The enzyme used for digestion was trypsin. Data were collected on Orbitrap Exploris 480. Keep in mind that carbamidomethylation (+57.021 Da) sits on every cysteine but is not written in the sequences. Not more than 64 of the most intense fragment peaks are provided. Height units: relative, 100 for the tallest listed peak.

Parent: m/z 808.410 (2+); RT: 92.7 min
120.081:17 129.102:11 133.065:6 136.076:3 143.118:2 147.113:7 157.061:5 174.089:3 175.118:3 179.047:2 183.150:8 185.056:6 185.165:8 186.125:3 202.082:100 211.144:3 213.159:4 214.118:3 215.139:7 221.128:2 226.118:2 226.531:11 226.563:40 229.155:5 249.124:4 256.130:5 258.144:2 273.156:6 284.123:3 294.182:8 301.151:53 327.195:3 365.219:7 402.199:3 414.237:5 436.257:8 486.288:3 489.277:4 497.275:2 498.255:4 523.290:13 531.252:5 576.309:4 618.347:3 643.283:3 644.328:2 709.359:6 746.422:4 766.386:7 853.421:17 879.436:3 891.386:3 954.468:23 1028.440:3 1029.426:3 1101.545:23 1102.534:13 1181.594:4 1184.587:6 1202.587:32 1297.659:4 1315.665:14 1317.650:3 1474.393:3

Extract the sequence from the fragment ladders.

Precursor m/z = 808.410, charge = 2+, neutral mass = 1614.805 Da.

y series (read from the C-terminus; start 19.018, water plus a proton):
y1 147.113: +128.095 = K
y2 294.182: +147.069 = F
y3 365.219: +71.037 = A
y4 436.257: +71.038 = A
y5 523.290: +87.033 = S
y6 709.359: +186.069 = W
y7 766.386: +57.027 = G
y8 853.421: +87.035 = S
y9 954.468: +101.047 = T
y10 1101.545: +147.077 = F
y11 1202.587: +101.042 = T
y12 1315.665: +113.078 = L/I
MH+ exceeds the last y ion by 300.15, corresponding to a gap (residues unknown)

b ladder, starting at 1.007 for a proton, read from the N-terminus:
b2 202.082: +201.075 = a gap that could be N + S
b3 301.151: +99.069 = V
b4 414.237: +113.086 = L/I

Partial sequence: [201.075 Da]VLTFTSGWSAAFK. Read L as L or I.

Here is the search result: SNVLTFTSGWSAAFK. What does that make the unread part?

- SN: calculated 201.075, observed 201.075
The whole peptide comes to 1614.804 Da, against 1614.805 measured.

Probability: 99%
Marked peaks: 202.08 = b2, 301.15 = b3, 1202.59 = y11, 954.47 = y9, 1101.55 = y10, 853.42 = y8, 120.08 = immonium F, 1315.67 = y12, 523.29 = y5, 129.10 = y1-18, 294.18 = y2, 185.17 = internal VL-28, 436.26 = y4, 147.11 = y1, 766.39 = y7, 215.14 = internal LT, 365.22 = y3, 709.36 = y6, 185.06 = b2-17, 1184.59 = y11-18, 273.16 = a3, 414.24 = b4, 213.16 = internal VL, 498.26 = b5-17, 249.12 = internal TF, 1297.66 = y12-18, 186.13 = internal NV-28, 174.09 = a2, 284.12 = b3-17, 214.12 = internal NV, 221.13 = internal TF-28, 497.28 = b5-18